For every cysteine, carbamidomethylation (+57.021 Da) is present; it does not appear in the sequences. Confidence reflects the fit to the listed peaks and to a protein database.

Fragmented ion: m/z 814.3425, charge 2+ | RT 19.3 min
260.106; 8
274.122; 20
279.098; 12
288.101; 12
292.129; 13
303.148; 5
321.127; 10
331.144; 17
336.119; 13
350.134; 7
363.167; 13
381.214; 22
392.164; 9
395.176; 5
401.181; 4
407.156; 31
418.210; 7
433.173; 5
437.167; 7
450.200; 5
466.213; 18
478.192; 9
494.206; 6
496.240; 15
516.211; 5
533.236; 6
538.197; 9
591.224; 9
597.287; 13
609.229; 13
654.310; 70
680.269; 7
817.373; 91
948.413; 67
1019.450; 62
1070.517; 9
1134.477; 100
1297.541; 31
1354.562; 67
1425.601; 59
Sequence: AMAGYDAMYGTDYAK (very high)
Formula: C71H102N16O24S2
Bond coverage: 11 of 14
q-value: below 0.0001
Observed mass: 1626.670 Da
Residues whose order the peaks leave open: A1-M2, Y13-K15
Peak assignments:
- 260.106: internal-MAG
- 274.122: b3
- 279.098: internal-YD
- 292.129: internal-AGY
- 303.148: a4
- 331.144: b4
- 336.119: internal-GYD
- 350.134: internal-YDA
- 381.214: y3
- 407.156: internal-AGYD
- 437.167: internal-YGTD
- 466.213: a5
- 494.206: b5
- 496.240: y4
- 591.224: b6-H2O
- 597.287: y5
- 609.229: b6
- 654.310: y6
- 680.269: b7
- 817.373: y7
- 948.413: y8
- 1019.450: y9
- 1134.477: y10
- 1297.541: y11
- 1354.562: y12
- 1425.601: y13

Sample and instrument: Sample species: Myxococcus xanthus. Sample details: material: cells; treatment: biotin 100 µM and cephalexin 35 µg/ml; time: 4 h; medium: 1% CTT liquid medium; extract: streptavidin enrichment of biotinylated proteins, on-bead tryptic digest. The protease here was trypsin. Fragmentation was carried out by HCD, with Orbitrap Exploris 480 as the instrument.